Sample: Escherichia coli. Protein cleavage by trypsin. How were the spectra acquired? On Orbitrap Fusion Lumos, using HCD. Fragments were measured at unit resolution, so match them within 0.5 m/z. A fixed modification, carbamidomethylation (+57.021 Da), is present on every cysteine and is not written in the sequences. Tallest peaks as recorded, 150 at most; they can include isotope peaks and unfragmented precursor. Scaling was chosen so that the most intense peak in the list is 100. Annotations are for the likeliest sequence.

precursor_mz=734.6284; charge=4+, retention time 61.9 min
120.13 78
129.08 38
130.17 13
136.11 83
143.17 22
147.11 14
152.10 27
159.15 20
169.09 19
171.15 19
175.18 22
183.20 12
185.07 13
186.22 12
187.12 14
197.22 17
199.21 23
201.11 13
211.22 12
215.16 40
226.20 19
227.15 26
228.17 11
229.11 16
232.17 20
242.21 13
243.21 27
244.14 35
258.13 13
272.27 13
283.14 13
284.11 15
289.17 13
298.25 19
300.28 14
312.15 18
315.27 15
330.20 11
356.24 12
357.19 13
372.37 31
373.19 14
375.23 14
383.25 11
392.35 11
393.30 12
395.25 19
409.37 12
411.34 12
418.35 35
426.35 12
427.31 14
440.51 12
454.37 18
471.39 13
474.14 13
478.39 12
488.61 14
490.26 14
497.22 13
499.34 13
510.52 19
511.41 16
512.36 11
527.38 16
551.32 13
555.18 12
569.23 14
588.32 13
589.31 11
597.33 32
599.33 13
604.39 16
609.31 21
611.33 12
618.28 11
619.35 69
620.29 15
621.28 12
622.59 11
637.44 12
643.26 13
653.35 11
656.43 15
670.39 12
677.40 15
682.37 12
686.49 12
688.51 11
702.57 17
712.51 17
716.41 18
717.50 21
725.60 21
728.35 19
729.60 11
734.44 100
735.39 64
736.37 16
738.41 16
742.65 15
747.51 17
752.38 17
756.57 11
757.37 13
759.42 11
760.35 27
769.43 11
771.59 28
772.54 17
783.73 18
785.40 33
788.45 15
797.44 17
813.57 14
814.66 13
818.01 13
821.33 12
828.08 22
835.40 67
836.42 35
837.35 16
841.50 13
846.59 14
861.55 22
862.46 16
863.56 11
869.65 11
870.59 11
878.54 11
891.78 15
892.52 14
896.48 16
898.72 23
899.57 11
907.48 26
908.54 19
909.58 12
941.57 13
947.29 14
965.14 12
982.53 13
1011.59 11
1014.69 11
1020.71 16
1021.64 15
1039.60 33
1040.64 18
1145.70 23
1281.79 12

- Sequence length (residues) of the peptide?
  Number of residues: 25.

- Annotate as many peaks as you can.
  175.18 y1; 272.27 y2; 619.35 y5; 747.51 y6; 907.48 y7; 771.59 y13 2+; 828.08 y14 2+; 243.21 b2; 982.53 b8; 1039.60 b9; 1281.79 b11; 738.41 b6-H2O; 215.16 a2; 136.11 imm. Y; 620.29 y5 isotope; 908.54 y7 isotope; 1040.64 b9 isotope

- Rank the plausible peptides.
  IEEIDRLLGLEIGADDYICKPYSPR
Confidence: 0.99
Could also be: none in contention